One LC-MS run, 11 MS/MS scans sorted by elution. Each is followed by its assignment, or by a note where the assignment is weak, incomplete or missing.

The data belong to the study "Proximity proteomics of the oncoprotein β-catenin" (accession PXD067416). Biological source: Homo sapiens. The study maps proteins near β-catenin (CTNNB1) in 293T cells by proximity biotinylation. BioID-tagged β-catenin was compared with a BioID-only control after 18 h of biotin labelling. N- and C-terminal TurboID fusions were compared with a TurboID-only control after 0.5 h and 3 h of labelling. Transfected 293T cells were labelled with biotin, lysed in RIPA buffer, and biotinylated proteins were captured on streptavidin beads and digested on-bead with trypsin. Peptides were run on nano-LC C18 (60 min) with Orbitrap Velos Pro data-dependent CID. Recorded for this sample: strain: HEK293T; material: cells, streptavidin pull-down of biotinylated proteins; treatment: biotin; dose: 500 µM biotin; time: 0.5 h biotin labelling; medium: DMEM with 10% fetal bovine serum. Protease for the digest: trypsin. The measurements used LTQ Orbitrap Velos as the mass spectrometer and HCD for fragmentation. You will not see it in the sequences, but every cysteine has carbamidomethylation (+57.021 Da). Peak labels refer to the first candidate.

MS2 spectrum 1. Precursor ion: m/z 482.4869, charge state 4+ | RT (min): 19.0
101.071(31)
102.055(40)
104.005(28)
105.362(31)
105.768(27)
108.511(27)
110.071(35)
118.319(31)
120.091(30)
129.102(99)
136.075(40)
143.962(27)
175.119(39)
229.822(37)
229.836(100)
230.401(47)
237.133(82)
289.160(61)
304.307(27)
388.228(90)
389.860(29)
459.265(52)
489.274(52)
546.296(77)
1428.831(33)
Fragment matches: 175.12 [y1 +R] | 289.16 [y2 +N] | 388.23 [y3 +V] | 459.27 [y4 +A] | 546.30 [y5 +S] | 237.13 [b2 +VH] | 101.07 [imm. Q] | 102.06 [imm. E] | 110.07 [imm. H]
Best hit: VHEQSGERESELSAVNR
Certainty: strong, 90%
Precursor mass error: -0.3 ppm
Cleavages seen: 6 of 16
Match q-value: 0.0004

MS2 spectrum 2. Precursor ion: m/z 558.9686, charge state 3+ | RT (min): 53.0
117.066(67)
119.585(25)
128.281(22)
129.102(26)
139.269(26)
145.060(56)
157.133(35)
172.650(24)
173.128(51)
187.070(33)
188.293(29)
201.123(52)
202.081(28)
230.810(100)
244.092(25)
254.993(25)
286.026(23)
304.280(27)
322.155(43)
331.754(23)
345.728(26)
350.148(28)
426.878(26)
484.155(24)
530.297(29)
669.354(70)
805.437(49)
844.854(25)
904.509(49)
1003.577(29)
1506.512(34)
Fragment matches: 805.44 [y7] | 904.51 [y8 +V] | 1003.58 [y9 +V] | 145.06 [b2 +SG] | 202.08 [b3 +G] | 129.10 [y1-18] | 117.07 [a2] | 244.09 [GGE internal]
Best hit: SGGELDIVVTSNKEVK
Certainty: strong, 90%
Precursor mass error: +0.2 ppm
Cleavages seen: 5 of 15
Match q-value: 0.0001

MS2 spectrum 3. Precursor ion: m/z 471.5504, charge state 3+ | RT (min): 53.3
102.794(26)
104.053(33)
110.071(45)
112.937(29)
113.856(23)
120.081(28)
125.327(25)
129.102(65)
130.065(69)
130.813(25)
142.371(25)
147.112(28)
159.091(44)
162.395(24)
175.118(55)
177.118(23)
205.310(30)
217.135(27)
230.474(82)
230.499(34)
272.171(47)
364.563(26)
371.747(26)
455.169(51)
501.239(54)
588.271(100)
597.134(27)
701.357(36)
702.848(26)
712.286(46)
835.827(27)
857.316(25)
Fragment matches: 175.12 [y1 +R] | 501.24 [y4 +PND] | 588.27 [y5 +S] | 701.36 [y6 +I] | 455.17 [b4] | 712.29 [b6 +WA] | 104.05 [imm. M] | 110.07 [imm. H] | 159.09 [imm. W]
Best hit: HGEMWAISPNDR
Certainty: strong, 90%
Precursor mass error: -0.6 ppm
Cleavages seen: 5 of 11
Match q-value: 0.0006

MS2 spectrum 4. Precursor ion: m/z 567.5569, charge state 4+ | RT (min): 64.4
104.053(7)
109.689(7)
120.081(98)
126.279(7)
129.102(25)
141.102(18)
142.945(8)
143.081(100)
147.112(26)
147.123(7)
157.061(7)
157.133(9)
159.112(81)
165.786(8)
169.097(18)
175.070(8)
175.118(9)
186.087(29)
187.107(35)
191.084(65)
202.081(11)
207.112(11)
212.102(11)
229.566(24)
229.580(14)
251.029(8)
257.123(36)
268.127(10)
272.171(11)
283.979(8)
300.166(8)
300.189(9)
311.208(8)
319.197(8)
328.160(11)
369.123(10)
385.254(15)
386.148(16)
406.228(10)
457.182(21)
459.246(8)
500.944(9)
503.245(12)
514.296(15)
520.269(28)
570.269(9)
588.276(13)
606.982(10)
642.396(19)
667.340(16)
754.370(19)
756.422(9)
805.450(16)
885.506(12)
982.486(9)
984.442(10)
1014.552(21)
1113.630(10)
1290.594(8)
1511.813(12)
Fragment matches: 175.12 [y1 +R] | 272.17 [y2 +P] | 385.25 [y3 +L] | 514.30 [y4 +E] | 642.40 [y5 +K] | 885.51 [y7 +KD] | 1014.55 [y8 +E] | 1113.63 [y9 +V] | 756.42 [y13^2+] | 588.28 [b7] | 386.15 [b5-18] | 457.18 [b6-18] | 570.27 [b7-18] | 191.08 [a2] | 186.09 [GGA internal] | 257.12 [GGAA internal] | 300.19 [SLV internal] | 104.05 [imm. M]
Best hit: SMGGAAIAPPTSLVEKDKELPR
Certainty: strong, 90%
Precursor mass error: -0.3 ppm
Cleavages seen: 10 of 21
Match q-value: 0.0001

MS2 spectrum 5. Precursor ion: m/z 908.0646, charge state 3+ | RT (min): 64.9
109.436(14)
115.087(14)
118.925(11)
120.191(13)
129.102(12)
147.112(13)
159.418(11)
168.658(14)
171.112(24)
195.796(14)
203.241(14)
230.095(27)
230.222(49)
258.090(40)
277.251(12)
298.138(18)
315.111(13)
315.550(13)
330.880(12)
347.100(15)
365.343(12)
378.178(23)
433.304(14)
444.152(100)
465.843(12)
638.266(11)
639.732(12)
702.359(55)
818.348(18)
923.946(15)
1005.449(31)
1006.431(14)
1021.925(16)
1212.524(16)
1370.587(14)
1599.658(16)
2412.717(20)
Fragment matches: 147.11 [y1 +K] | 378.18 [y3 +CA] | 702.36 [y6 +PQV] | 1212.52 [y10] | 1370.59 [y12 +AS] | 1599.66 [y15 +GGD] | 1005.45 [y19^2+] | 818.35 [y23^3+] | 171.11 [b2 +LG] | 129.10 [y1-18] | 298.14 [EPA internal] | 315.11 [PCG internal] | 347.10 [CGE internal] | 444.15 [PCGE internal]
Best hit: LGVPCGEPAELGGDASEEDHPQVCAK
Certainty: strong, 90%
Precursor mass error: -10.7 ppm
Cleavages seen: 9 of 25
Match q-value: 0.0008

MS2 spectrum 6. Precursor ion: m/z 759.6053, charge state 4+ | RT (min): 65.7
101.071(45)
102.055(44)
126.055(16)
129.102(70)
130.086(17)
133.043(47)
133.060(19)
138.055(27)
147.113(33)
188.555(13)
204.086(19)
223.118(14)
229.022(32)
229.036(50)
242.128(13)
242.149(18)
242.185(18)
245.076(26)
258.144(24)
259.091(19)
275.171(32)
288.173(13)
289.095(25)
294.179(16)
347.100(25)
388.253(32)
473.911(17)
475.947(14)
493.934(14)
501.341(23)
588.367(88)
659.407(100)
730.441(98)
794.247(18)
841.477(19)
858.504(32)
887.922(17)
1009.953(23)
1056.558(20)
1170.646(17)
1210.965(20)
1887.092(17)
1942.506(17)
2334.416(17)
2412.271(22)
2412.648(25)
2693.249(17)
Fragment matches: 147.11 [y1 +K] | 275.17 [y2 +Q] | 388.25 [y3 +L] | 501.34 [y4 +L] | 588.37 [y5 +S] | 659.41 [y6 +A] | 730.44 [y7 +A] | 858.50 [y8 +Q] | 242.19 [b2 +IK] | 1056.56 [b9] | 129.10 [y1-18] | 130.09 [y1-17] | 258.14 [y2-17] | 841.48 [y8-17] | 347.10 [CAD internal] | 101.07 [imm. Q] | 102.06 [imm. E] | 133.04 [imm. C(cam)]
Best hit: IKENQKTDVLCADEEEDCQAASLLQK
Certainty: strong, 90%
Precursor mass error: -10.0 ppm
Cleavages seen: 10 of 25
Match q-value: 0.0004

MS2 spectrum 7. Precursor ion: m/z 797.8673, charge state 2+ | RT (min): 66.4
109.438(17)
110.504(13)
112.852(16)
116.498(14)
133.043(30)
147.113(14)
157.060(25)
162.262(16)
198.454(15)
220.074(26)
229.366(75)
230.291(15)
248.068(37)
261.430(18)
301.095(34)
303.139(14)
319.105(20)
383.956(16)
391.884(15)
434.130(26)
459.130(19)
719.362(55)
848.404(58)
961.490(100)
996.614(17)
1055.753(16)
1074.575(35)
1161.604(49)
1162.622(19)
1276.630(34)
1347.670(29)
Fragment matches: 719.36 [y6] | 848.40 [y7 +E] | 961.49 [y8 +L] | 1074.58 [y9 +L] | 1161.60 [y10 +S] | 1276.63 [y11 +D] | 1347.67 [y12 +A] | 248.07 [b2 +CS] | 319.11 [b3 +A] | 434.13 [b4 +D] | 301.10 [b3-18] | 133.04 [a1] | 220.07 [a2]
Best hit: CSADSLLETNEISR
Certainty: very strong, 99%
Precursor mass error: -6.5 ppm
Cleavages seen: 7 of 13
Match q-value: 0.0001

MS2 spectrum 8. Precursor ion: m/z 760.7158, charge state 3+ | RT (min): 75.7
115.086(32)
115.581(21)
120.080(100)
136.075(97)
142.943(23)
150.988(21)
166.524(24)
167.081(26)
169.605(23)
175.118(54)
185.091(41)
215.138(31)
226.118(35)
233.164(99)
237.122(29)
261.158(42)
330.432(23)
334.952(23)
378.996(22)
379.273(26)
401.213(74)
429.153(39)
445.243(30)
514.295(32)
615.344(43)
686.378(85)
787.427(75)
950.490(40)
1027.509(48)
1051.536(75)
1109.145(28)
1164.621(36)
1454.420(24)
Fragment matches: 175.12 [y1 +R] | 401.21 [y3 +PE] | 514.30 [y4 +L] | 615.34 [y5 +T] | 686.38 [y6 +A] | 787.43 [y7 +T] | 950.49 [y8 +Y] | 1051.54 [y9 +T] | 1164.62 [y10 +L] | 261.16 [b2 +FL] | 445.24 [b4-18] | 233.16 [a2] | 215.14 [LT internal] | 226.12 [PQ internal] | 429.15 [PGCN internal] | 120.08 [imm. F] | 136.08 [imm. Y]
Best hit: FLTTPGCNPQLTYTATLPER
Certainty: very strong, 99%
Precursor mass error: -0.0 ppm
Cleavages seen: 10 of 19
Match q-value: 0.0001

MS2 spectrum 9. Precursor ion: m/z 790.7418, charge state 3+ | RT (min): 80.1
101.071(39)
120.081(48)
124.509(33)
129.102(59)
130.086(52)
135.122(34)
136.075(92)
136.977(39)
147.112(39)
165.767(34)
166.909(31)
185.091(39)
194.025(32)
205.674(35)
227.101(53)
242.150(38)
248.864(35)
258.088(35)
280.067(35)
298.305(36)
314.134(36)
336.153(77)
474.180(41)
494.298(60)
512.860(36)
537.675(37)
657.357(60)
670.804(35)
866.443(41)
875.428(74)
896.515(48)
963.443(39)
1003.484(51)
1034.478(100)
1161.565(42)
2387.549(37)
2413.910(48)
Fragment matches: 147.11 [y1 +K] | 494.30 [y4 +SFL] | 657.36 [y5 +Y] | 875.43 [y7 +SM] | 1003.48 [y8 +Q] | 1161.57 [y10 +SA] | 896.52 [b8] | 129.10 [y1-18] | 130.09 [y1-17] | 314.13 [SPE internal] | 101.07 [imm. Q] | 120.08 [imm. F] | 136.08 [imm. Y]
Best hit: NKAILQLDSPESAQSMYSFLK
Certainty: strong, 90%
Precursor mass error: +4.2 ppm
Cleavages seen: 7 of 20
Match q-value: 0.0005

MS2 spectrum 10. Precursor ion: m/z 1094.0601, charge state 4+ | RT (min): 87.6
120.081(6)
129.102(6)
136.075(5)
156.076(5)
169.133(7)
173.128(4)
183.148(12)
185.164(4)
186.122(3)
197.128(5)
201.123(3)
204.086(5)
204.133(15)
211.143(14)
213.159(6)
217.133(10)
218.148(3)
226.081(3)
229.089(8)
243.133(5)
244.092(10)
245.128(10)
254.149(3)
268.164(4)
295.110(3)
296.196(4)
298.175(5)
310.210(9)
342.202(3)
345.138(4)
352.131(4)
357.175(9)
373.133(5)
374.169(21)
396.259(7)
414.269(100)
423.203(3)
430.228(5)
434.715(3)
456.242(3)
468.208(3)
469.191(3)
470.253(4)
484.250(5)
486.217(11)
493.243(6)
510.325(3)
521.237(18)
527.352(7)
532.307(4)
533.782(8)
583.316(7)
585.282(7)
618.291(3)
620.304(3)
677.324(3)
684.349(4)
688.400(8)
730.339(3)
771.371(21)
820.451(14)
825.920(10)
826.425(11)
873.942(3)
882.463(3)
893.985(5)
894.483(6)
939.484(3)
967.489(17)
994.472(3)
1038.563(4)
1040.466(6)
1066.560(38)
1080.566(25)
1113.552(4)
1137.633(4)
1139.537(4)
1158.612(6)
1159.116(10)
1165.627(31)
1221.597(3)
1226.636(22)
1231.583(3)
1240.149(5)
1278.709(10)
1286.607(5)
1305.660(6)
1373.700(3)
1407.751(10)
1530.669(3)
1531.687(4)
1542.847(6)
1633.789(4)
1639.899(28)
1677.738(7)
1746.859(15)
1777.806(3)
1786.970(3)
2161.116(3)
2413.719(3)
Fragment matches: 204.13 [y2 +GK] | 414.27 [y4 +PI] | 527.35 [y5 +I] | 1542.85 [y14] | 1639.90 [y15 +P] | 820.45 [y15^2+] | 1786.97 [y16 +F] | 893.99 [y16^2+] | 1080.57 [y19^2+ +PFE] | 1158.61 [y21^2+ +GV] | 1240.15 [y22^2+ +Y] | 1305.66 [y23^2+ +M] | 771.37 [b7] | 434.72 [b8^2+ +P] | 967.49 [b9 +V] | 484.25 [b9^2+] | 1066.56 [b10 +V] | 533.78 [b10^2+] | 1165.63 [b11 +V] | 583.32 [b11^2+] | 1278.71 [b12 +L] | 1407.75 [b13 +E] | 825.92 [b15^2+ +NE] | 882.46 [b16^2+ +L] | 129.10 [y1-18] | 186.12 [y2-18] | 396.26 [y4-18] | 510.33 [y5-17] | 254.15 [b3-18] | 873.94 [b16-17^2+] | 1038.56 [a10] | 1137.63 [a11] | 169.13 [PV-28 internal] | 183.15 [IP-28 internal] | 185.16 [VL-28 internal] | 197.13 [PV internal] | 211.14 [IP internal] | 213.16 [VL internal] | 217.13 [PF-28 internal] | 226.08 [EN-18 internal] | 243.13 [LE internal] | 244.09 [EN internal] | 245.13 [PF internal] | 268.16 [PIG internal] | 295.11 [MY internal] | 296.20 [PVV internal] | 342.20 [VLE internal] | 352.13 [MYG internal] | 357.18 [LEN internal] | 373.13 [ENE internal] | 374.17 [PFE internal] | 456.24 [VLEN internal] | 486.22 [LENE internal] | 521.24 [PFEF internal] | 618.29 [PFEFP internal] | 120.08 [imm. F] | 136.08 [imm. Y] | 826.43 [b15^2+ isotope] | 894.48 [y16^2+ isotope] | 1159.12 [y21^2+ isotope]
Best hit: SAIRDNNPVVVLENELMYGVPFEFPPEAQSKDFLIPIGK
Certainty: strong, 90%
Precursor mass error: -7.8 ppm
Cleavages seen: 18 of 38
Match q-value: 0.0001
Likely co-fragmented peptide: SLPIVFDEFVDMDFGTGAVK/2 at m/z 1094.03, with 201.12 [b2] | 298.18 [b3] | 532.31 [y6] | 1040.47 [y10] | 1139.54 [y11] | 1286.61 [y12] | 1530.67 [y14] | 1677.74 [y15]

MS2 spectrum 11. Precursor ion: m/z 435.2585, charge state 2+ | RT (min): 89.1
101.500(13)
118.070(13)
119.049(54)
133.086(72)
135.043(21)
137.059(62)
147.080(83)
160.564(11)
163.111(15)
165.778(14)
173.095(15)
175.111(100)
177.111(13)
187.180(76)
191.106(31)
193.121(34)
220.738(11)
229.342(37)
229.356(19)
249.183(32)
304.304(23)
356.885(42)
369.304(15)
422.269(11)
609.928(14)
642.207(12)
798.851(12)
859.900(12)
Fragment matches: 173.10 [b2 +TA]
Best hit: TAPEKPVK
Certainty: weak, 60%